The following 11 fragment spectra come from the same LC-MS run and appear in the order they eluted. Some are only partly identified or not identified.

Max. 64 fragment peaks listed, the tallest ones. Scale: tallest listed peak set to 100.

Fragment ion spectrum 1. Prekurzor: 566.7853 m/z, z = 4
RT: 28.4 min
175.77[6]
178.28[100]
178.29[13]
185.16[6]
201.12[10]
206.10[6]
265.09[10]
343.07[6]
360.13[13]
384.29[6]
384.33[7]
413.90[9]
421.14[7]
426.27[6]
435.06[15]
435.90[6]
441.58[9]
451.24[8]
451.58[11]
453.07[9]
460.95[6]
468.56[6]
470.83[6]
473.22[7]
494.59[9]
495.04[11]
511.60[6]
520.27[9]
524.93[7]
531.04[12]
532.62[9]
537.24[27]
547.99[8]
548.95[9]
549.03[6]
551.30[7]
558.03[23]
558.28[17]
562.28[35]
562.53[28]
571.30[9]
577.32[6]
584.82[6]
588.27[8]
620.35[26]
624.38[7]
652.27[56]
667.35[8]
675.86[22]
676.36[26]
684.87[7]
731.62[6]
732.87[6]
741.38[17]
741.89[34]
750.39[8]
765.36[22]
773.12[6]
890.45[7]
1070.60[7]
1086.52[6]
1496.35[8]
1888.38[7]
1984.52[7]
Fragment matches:
y4 537.24
y5 652.27
y6 765.36
b3 360.13
b4 473.22
b13 2+ 684.87
b14 2+ 750.39
y5-CH4SO 588.27
b13-H2O 2+ 675.86
b14-H2O 2+ 741.38
precursor-H2O 4+ 562.28
precursor-NH3 4+ 562.53
b13-H2O 2+ isotope 676.36
Rank 1: C[+71.0371]NALGKPVITATQMLDSM[+15.9949]QR, fairly confident

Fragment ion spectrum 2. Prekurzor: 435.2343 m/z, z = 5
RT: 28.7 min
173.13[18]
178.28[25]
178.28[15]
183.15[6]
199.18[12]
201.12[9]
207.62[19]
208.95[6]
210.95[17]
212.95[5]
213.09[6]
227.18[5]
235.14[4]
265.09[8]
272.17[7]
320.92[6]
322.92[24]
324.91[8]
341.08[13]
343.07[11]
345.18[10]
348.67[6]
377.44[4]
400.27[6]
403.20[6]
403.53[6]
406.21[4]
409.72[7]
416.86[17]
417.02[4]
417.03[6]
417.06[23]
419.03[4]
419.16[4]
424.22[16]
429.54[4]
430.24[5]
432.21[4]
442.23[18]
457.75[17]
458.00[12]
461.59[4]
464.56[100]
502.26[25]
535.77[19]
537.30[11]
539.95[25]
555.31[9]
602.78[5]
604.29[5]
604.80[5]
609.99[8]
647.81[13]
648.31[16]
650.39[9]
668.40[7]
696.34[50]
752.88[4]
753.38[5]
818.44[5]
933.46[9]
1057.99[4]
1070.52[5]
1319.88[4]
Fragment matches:
y2 272.17
y3 400.27
y6 818.44
y6 2+ 409.72
y7 933.46
y8 1070.52
y8 2+ 535.77
y9 2+ 604.29
y9 3+ 403.20
y10 2+ 647.81
y10 3+ 432.21
y11 2+ 696.34
y11 3+ 464.56
y12 2+ 752.88
y12 3+ 502.26
y13 3+ 539.95
y15 3+ 609.99
b2 201.12
b4 345.18
b5 442.23
b6 555.31
b7 668.40
b5-H2O 424.22
b6-H2O 537.30
b7-H2O 650.39
a2 173.13
int. LL-CO 199.18
int. LL 227.18
y9 3+ isotope 403.53
y9 2+ isotope 604.80
y10 2+ isotope 648.31
y12 2+ isotope 753.38
Rank 1: TVGSPLLLPSHHDC[+71.0371]MIKPR, fairly confident

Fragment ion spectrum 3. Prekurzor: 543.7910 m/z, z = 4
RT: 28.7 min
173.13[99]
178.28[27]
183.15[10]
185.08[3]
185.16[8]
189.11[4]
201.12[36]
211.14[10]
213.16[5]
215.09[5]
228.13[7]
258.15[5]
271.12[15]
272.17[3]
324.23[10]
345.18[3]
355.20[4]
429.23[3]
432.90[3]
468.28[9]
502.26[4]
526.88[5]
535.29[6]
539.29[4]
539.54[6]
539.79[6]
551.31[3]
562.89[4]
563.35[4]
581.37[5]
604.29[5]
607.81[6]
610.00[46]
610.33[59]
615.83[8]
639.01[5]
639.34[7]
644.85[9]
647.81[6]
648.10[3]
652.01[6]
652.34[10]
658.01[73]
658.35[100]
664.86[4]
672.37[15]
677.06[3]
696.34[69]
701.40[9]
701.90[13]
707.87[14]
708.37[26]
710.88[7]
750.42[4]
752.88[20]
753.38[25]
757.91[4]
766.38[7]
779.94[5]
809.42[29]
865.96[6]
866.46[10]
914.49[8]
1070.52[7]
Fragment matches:
y2 272.17
y8 1070.52
y9 2+ 604.29
y10 2+ 647.81
y11 2+ 696.34
y12 2+ 752.88
y12 3+ 502.26
y13 2+ 809.42
y14 2+ 865.96
y15 2+ 914.49
y15 3+ 610.00
y16 3+ 639.01
y17 3+ 658.01
b2 201.12
b3 258.15
b4 345.18
a2 173.13
precursor-H2O 4+ 539.29
precursor-NH3 4+ 539.54
int. PL-CO 183.15
int. PL 211.14
int. PLL 324.23
int. GSPL 355.20
precursor-NH3 4+ isotope 539.79
y15 3+ isotope 610.33
y16 3+ isotope 639.34
y17 3+ isotope 658.35
y12 2+ isotope 753.38
y14 2+ isotope 866.46
Rank 1: TVGSPLLLPSHHDC[+71.0371]MIKPR, fairly confident

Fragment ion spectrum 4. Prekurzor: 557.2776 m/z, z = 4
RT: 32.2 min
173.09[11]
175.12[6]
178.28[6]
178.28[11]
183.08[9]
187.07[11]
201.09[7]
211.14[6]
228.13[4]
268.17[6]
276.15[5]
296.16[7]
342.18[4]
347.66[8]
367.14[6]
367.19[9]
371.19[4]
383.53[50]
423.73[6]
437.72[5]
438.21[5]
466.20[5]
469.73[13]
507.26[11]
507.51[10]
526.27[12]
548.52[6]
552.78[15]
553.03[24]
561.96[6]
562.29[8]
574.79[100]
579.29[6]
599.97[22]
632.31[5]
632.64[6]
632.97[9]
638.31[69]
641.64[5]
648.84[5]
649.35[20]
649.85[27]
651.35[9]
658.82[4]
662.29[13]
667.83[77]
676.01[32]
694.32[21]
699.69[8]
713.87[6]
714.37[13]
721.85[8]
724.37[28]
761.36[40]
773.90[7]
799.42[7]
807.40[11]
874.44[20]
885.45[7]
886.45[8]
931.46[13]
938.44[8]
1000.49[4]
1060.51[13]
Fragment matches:
y1 175.12
y5 694.32
y5 2+ 347.66
y6 807.40
y7 938.44
y7 2+ 469.73
y8 2+ 526.27
y9 2+ 574.79
y9 3+ 383.53
y11 2+ 667.83
y12 2+ 724.37
y13 2+ 773.90
y14 3+ 561.96
y15 3+ 599.97
y16 3+ 638.31
y17 3+ 676.01
y17 4+ 507.26
y18 3+ 699.69
b2 201.09
y11-H2O 2+ 658.82
b2-H2O 183.08
b3-H2O 296.16
b6-H2O 662.29
b7-H2O 761.36
b8-H2O 874.44
b8-H2O 2+ 437.72
b9-H2O 931.46
b10-H2O 1060.51
b11-H2O 2+ 579.29
a2 173.09
precursor-H2O 4+ 552.78
precursor-NH3 4+ 553.03
int. GE 187.07
int. PL 211.14
int. PLM 342.18
int. DNH 367.14
int. DNHV 466.20
y17 4+ isotope 507.51
y14 3+ isotope 562.29
Rank 1: EALDNHVIGEPLMIHC[+71.0371]AHR, fairly confident

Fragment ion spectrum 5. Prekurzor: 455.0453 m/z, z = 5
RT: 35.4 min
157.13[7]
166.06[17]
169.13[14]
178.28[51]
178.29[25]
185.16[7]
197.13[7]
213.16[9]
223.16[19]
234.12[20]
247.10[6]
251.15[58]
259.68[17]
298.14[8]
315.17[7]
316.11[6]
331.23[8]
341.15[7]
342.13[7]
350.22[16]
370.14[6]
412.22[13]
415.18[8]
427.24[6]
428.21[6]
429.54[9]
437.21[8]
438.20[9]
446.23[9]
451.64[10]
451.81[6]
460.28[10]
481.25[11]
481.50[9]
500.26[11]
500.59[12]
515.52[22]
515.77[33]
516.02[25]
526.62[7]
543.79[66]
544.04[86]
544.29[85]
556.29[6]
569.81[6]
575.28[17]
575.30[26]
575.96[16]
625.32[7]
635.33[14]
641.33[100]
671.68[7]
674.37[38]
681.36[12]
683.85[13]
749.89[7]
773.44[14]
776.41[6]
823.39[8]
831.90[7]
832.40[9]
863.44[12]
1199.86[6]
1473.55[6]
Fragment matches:
y3 331.23
y4 460.28
y5 575.30
y6 674.37
y7 773.44
y10 2+ 569.81
y11 2+ 635.33
y12 2+ 683.85
y14 2+ 776.41
y15 2+ 863.44
y15 3+ 575.96
y17 3+ 641.33
b2 213.16
b3 350.22
b12 2+ 681.36
b13 2+ 749.89
b13 3+ 500.26
a2 185.16
precursor-NH3 5+ 451.64
int. DEA 316.11
int. VDEA 415.18
int. PVC[+71.0371]GK 556.29
b13 3+ isotope 500.59
Rank 1: VLHPVC[+71.0371]GKPMVEHVVDEALK, fairly confident

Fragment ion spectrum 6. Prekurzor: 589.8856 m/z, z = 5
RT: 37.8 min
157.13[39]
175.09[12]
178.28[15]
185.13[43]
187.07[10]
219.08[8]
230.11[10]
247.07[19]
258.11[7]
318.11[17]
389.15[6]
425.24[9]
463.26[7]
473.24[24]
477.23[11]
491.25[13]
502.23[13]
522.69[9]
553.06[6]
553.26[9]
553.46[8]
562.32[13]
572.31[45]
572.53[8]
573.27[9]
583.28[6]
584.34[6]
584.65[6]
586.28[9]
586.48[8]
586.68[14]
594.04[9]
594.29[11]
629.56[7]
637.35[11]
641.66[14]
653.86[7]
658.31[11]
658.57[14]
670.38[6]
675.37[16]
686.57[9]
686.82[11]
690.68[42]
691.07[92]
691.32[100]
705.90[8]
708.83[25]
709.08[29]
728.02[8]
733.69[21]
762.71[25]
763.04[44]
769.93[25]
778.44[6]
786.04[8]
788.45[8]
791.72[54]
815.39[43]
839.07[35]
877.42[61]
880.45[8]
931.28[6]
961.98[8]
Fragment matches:
y7 675.37
y8 788.45
y9 2+ 463.26
y12 2+ 637.35
y12 3+ 425.24
y16 2+ 880.45
y17 2+ 961.98
y17 3+ 641.66
y18 3+ 690.68
y19 3+ 733.69
y20 3+ 762.71
y21 3+ 791.72
y22 3+ 815.39
y23 3+ 839.07
y24 3+ 877.42
y25 5+ 553.06
b2 185.13
b5 502.23
b6 573.27
a2 157.13
precursor-H2O 5+ 586.28
precursor-NH3 5+ 586.48
int. DA 187.07
int. MD-CO 219.08
int. AAS 230.11
int. MD 247.07
int. DAA 258.11
int. AMD 318.11
int. AMDA 389.15
y25 5+ isotope 553.26
y25 5+ 2nd isotope 553.46
precursor-NH3 5+ isotope 586.68
y20 3+ isotope 763.04
Rank 1: LAMDAASSEFYNKEDGKYHLSGEGVVK, confident
Elemental formula: C129H197N33O44S
Intensity explained: 53%
Stretches of unproven order: L1-A2, N12-D15, G16-Y18, S21-K27

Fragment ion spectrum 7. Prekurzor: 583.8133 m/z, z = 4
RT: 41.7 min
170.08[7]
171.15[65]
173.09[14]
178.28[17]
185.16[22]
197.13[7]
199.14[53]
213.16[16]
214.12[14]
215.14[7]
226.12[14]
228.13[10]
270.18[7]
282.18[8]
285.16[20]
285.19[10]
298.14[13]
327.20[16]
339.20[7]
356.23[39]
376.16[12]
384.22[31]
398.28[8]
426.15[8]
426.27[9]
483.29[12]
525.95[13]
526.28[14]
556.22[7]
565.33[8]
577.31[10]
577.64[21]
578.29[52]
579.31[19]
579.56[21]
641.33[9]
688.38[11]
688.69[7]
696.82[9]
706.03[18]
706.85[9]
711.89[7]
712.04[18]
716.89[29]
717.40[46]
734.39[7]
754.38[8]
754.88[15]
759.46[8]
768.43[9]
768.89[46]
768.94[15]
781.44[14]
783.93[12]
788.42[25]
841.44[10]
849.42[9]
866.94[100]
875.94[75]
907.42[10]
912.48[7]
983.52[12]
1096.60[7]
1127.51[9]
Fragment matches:
y7 849.42
y9 1127.51
y12 2+ 706.85
y15 2+ 875.94
y20 3+ 712.04
b2 199.14
b3 270.18
b4 327.20
b5 426.27
b6 483.29
y13-H2O 2+ 754.38
y15-H2O 2+ 866.94
a2 171.15
a5 398.28
precursor-H2O 4+ 579.31
precursor-NH3 4+ 579.56
int. GVG 214.12
int. VAG 228.13
int. AGVG 285.16
int. PQI 339.20
Rank 1: VVAGVGVPQITAIYDC[+71.0371]ATEARK, fairly confident

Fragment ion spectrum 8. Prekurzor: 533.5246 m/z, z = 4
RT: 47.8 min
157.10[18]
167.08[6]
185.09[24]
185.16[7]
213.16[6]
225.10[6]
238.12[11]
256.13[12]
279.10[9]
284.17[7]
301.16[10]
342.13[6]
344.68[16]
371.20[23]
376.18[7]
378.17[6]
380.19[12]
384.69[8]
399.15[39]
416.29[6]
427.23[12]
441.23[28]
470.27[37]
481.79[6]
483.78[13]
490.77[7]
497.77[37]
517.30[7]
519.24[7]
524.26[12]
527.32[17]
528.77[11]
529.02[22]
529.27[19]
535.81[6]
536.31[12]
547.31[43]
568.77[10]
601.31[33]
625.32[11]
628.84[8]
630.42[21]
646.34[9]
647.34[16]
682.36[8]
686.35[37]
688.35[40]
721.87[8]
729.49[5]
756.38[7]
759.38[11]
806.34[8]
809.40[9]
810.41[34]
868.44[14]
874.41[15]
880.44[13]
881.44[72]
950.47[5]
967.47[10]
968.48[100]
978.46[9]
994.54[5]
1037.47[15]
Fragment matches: -
Rank 1: unknown

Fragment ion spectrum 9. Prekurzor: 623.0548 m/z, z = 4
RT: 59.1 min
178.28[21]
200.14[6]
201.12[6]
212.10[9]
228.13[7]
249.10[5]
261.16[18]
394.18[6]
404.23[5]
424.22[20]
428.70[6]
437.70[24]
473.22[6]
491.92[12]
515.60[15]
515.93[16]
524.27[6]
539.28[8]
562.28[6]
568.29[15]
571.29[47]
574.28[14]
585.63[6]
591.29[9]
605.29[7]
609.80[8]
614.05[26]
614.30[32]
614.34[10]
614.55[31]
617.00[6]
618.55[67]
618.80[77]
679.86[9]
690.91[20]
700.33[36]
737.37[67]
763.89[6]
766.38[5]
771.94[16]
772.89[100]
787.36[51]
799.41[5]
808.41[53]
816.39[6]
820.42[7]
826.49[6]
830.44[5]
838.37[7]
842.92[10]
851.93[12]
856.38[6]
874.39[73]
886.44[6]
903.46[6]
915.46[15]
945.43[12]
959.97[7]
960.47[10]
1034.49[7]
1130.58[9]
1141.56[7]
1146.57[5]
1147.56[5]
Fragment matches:
y2 261.16
y3 424.22
y4 571.29
y5 700.33
y6 787.36
y6 2+ 394.18
y7 874.39
y7 2+ 437.70
y8 945.43
y8 2+ 473.22
y22 4+ 605.29
b4 404.23
b8 816.39
b9 915.46
b12 2+ 614.34
b13 2+ 679.86
b14 2+ 737.37
b14 3+ 491.92
b15 2+ 772.89
b15 3+ 515.60
b16 2+ 808.41
b16 3+ 539.28
b17 2+ 851.93
b17 3+ 568.29
b19 2+ 959.97
y7-H2O 856.38
y7-H2O 2+ 428.70
y19-H2O 2+ 1034.49
b15-H2O 2+ 763.89
b16-H2O 2+ 799.41
b17-H2O 2+ 842.92
b18-H2O 2+ 886.44
precursor-H2O 4+ 618.55
precursor-NH3 4+ 618.80
b15 3+ isotope 515.93
b19 2+ isotope 960.47
Rank 1: AGFKPGEEVKLAMDAASSEFYNK, confident
Elemental formula: C111H169N27O36S
Intensity explained: 74%
Stretches of unproven order: G2-K4, P5-E8, K10-A12, N22-K23

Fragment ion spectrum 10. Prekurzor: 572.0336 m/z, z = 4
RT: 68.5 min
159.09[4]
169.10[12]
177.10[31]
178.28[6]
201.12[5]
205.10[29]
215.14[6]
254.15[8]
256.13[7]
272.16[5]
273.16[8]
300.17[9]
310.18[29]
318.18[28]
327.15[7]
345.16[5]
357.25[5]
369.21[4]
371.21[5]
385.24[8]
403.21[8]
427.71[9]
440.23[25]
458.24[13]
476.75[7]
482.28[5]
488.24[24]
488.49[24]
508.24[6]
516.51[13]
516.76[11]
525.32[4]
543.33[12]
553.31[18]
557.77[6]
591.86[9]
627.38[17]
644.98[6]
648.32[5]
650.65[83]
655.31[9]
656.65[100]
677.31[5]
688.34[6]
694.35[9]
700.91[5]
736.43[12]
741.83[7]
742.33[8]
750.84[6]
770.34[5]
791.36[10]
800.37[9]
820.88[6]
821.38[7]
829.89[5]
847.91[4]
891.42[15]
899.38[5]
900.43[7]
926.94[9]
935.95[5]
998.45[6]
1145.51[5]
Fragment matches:
y2 310.18
y12 2+ 750.84
y13 2+ 800.37
y15 2+ 900.43
y16 2+ 935.95
y17 3+ 656.65
y18 3+ 694.35
b2 205.10
b3 318.18
y4-H2O 508.24
y5-H2O 655.31
y6-H2O 770.34
y7-H2O 899.38
y8-H2O 998.45
y9-H2O 1145.51
y11-H2O 2+ 677.31
y12-H2O 2+ 741.83
y13-H2O 2+ 791.36
y14-H2O 2+ 847.91
y15-H2O 2+ 891.42
y16-H2O 2+ 926.94
b3-H2O 300.17
a2 177.10
int. PA 169.10
int. SL 201.12
int. ASL-H2O 254.15
int. PAS 256.13
int. ASL 272.16
int. IPAS 369.21
y12-H2O 2+ isotope 742.33
Rank 1: GFIPASLVEAHFVEDFTDYK, fairly confident
Elemental formula: C108H153N23O32
Intensity explained: 50%
Stretches of unproven order: G1-F2, S6-L7, E9-D18, Y19-K20

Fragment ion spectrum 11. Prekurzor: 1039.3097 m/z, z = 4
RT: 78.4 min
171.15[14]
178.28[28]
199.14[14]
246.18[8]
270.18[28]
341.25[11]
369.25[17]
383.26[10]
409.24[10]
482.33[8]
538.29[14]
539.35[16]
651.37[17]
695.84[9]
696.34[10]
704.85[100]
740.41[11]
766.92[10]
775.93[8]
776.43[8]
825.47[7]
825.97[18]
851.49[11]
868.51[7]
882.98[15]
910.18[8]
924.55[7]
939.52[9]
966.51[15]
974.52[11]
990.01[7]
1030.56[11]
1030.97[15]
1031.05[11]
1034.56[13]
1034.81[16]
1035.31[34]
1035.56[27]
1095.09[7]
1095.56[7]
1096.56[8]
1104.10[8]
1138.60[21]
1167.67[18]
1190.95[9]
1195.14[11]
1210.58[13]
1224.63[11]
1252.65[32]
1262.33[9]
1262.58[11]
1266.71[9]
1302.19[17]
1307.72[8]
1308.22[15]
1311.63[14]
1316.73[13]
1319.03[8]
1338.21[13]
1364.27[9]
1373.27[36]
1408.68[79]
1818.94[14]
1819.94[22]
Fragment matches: -
Rank 1: unidentified

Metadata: The sample was prepared from Bacillus subtilis subsp. subtilis str. 168. enzyme=trypsin. Instrument used: Orbitrap Fusion Lumos.